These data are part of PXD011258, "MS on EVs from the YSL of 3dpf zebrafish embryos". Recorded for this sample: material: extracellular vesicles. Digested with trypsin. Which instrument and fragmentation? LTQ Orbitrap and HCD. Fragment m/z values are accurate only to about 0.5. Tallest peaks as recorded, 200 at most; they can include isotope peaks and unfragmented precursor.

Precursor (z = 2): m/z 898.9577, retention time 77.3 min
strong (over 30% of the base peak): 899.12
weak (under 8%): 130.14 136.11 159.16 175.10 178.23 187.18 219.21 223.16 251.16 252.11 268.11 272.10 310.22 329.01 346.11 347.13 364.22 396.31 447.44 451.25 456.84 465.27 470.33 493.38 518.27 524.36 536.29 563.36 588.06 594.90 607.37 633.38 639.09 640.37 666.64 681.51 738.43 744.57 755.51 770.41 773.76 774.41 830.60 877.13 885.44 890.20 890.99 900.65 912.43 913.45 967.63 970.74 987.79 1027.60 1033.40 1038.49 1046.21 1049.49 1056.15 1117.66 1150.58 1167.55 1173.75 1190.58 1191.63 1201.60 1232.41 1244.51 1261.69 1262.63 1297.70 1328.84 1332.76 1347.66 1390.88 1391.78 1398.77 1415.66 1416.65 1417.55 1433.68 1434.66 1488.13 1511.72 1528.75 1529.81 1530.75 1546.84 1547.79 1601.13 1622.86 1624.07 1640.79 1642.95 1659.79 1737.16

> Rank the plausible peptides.
1. HILTAAYDTGFRFER (confidence 99%)

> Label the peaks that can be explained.
890.20 → p-H2O++
912.43 → y(7)
223.16 → a(2)
885.44 → b(8)
251.16 → b(2)
346.11 → b(3)-H2O
175.10 → y(1)
830.60 → y(14)++
913.45 → y(7) 13C
773.76 → y(13)++
1529.81 → y(13)-NH3
1546.84 → y(13)
1530.75 → y(13)-NH3 13C
536.29 → b(5)
1416.65 → y(12)-NH3
518.27 → b(5)-H2O
1622.86 → b(14)
1433.68 → y(12)
1027.60 → y(8)
451.25 → y(3)
770.41 → b(7)
364.22 → b(3)
1244.51 → y(10)-NH3
136.11 → immonium Y
465.27 → b(4)
1547.79 → y(13) 13C
456.84 → y(7)++
1434.66 → y(12) 13C
1659.79 → y(14)
1417.55 → y(12)-NH3 13C
1528.75 → y(13)-H2O
1261.69 → y(10)
1332.76 → y(11)
1415.66 → y(12)-H2O

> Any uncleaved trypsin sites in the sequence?
1; cleavage was missed after R12.